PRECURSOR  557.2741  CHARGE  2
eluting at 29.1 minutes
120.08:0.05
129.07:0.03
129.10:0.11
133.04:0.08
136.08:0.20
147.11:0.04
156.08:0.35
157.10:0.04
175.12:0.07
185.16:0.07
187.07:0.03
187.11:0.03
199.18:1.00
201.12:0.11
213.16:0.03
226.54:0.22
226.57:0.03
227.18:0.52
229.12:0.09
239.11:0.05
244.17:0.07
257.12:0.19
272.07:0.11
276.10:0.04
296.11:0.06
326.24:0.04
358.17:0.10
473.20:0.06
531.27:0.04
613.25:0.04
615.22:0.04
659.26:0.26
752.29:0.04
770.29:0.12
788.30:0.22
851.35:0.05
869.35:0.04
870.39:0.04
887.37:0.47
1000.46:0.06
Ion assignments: 156.08 y1 +H, 257.12 y2 +T, 358.17 y3 +T, 473.20 y4 +D, 659.26 y6 +GE, 788.30 y7 +E, 887.37 y8 +V, 1000.46 y9 +I, 227.18 b2 +II, 326.24 b3 +V, 239.11 y2-H2O, 770.29 y7-H2O, 199.18 a2, 185.16 internal-IV-CO, 187.07 internal-EG, 201.12 internal-VE-CO, 213.16 internal-IV, 229.12 internal-VE
Rank 1: IIVEGEDTTH
Est. probability: 0.99
Other contenders: nothing close
Mods: none
Formula: C47H76N12O19
Error: -1.2 ppm
Taxon: Fervidobacterium changbaicum
Cleavage: one end was not made by the enzyme
Residues whose order the peaks leave open: G5-E6

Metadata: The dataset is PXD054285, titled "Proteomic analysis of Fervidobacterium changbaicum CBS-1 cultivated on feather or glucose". Biological source: Fervidobacterium changbaicum. Recorded for this sample: strain: CBS-1; genome: CP026721. The proteins underwent trypsin digestion. The instrument used was Orbitrap Exploris 480.